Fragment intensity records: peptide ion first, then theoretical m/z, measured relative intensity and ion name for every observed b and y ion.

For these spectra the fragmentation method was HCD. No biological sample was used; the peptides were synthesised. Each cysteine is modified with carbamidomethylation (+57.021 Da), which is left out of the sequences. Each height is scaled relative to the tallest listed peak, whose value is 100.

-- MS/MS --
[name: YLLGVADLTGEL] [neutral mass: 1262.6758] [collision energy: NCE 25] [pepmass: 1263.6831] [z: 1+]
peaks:
732.393[100] b7
1132.589[100] b11
845.477[97] b8
946.524[74] b9
874.452[45] y9
987.536[42] y10
546.329[40] b5
718.362[39] y7
617.366[37] b6
1003.546[22] b10
447.260[18] b4
277.155[11] b2
390.239[10] b3
647.325[9] y6
419.214[7] y4

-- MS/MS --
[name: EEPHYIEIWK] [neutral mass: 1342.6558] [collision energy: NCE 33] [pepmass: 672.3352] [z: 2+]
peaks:
543.293[100] y8++
494.766[70] y7++
851.466[60] y6
333.192[59] y2
147.113[41] y1
688.403[24] y5
898.394[22] b7
1085.578[22] y8
988.525[19] y7
259.092[17] b2
575.319[15] y4
446.276[14] y3
1011.478[14] b8
493.204[10] b4
769.352[10] b6
656.267[9] b5
1197.557[2] b9

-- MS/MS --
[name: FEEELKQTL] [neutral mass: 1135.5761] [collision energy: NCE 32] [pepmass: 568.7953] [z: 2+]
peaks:
277.118[100] b2
489.303[46] y4
860.472[42] y7
602.387[29] y5
132.102[25] y1
233.150[22] y2
406.161[20] b3
535.203[16] b4
731.430[16] y6
904.441[16] b7
989.515[13] y8
1005.489[11] b8
648.288[10] b5
361.208[7] y3
452.724[4] b7++
776.383[4] b6

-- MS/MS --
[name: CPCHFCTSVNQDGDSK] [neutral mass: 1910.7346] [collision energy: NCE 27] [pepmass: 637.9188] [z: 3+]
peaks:
763.322[100] y7
632.239[62] b10++
521.220[32] y5
525.683[32] b8++
862.390[30] y8
431.643[26] b6++
949.422[24] y9
234.145[23] y2
876.359[19] y15++
649.279[17] y6
482.167[16] b7++
1050.470[15] y10
702.249[13] b5
406.193[8] y4
555.180[8] b4
827.833[8] y14++
147.113[7] y1
963.327[7] b7
382.164[6] y7++
351.628[5] b5++
431.699[5] y8++
1149.427[5] b9

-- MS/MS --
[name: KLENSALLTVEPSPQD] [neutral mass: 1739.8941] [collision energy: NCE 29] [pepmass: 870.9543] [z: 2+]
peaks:
359.156[100] y3
543.241[41] y5
1198.668[18] b11
869.509[15] b8
446.188[10] y4
1069.625[10] b10
756.425[9] b7
672.284[8] y6
970.557[6] b9
1382.753[6] b13
262.103[5] y2
643.341[4] b6
872.400[3] y8
572.304[1] b5
771.352[1] y7
985.484[1] y9

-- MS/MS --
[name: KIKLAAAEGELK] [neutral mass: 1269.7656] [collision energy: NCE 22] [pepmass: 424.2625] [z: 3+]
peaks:
260.197[100] y2
446.261[43] y4
313.223[35] b6++
575.304[34] y5
323.674[32] y6++
646.341[30] y6
506.295[27] b10++
571.843[26] y11++
348.742[24] b7++
242.186[21] b2
277.705[17] b5++
147.113[15] y1
413.263[15] b8++
359.193[14] y7++
717.378[14] y7
515.301[12] y10++
554.402[9] b5
625.440[9] b6
288.155[5] y5++
901.499[5] y9
370.281[4] b3
441.774[4] b9++
562.837[4] b11++
696.477[4] b7
788.415[4] y8
394.711[3] y8++
483.365[3] b4
1011.583[3] b10
882.541[2] b9
389.239[1] y3